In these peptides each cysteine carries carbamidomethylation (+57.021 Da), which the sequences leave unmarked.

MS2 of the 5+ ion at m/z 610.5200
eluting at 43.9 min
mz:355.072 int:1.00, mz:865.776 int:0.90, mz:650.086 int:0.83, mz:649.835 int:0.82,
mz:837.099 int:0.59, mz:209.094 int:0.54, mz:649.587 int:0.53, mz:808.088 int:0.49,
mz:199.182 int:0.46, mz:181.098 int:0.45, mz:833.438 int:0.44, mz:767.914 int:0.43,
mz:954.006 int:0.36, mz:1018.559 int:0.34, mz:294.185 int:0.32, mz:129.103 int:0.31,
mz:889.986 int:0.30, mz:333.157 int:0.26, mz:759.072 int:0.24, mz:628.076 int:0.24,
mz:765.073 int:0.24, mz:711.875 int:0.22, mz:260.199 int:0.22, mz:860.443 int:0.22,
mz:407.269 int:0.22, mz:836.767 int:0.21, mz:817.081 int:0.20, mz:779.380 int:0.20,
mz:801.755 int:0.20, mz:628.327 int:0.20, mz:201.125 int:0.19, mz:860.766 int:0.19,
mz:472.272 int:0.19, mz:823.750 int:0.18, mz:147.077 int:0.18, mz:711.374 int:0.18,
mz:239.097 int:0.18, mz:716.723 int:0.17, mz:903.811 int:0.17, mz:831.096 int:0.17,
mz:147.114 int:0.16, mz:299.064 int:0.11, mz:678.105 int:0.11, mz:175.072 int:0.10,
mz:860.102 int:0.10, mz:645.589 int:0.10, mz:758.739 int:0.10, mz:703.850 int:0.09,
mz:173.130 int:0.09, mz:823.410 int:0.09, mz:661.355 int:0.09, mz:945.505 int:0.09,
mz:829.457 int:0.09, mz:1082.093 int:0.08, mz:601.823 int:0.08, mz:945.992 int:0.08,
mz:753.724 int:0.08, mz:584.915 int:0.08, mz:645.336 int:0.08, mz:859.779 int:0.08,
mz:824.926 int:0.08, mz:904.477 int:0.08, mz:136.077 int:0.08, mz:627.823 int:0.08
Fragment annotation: 129.103 is y1-H2O, 136.077 is imm(Y), 147.114 is y1, 209.094 is b2-H2O, 260.199 is y2, 628.327 is y5-H2O, 711.374 is y10^2, 711.875 is y10^2 13C, 765.073 is y17^3, 767.914 is y11^2, 801.755 is b19^3, 808.088 is y18^3, 824.926 is y12-NH3^2, 833.438 is y12^2, 837.099 is y19^3, 889.986 is y13^2, 903.811 is y21^3, 945.505 is y14-NH3^2, 954.006 is y14^2
Interpretation: EPIISSEEQ[Deamidated]KQLMLYYHRRQEELK [45%]; or EPIISSEEQKQ[Deamidated]LMLYYHRRQEELK [30%]; or EPIISSEEQKQLMLYYHRRQEELK at M+1 [20%]
Protein match: Cilia- and flagella-associated protein 298 (CFAP298, P57076); Location: 231-254; Neutral mass: 3047.564 Da

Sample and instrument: Organism: Homo sapiens. Enzyme: trypsin. Ion dissociation was performed by HCD.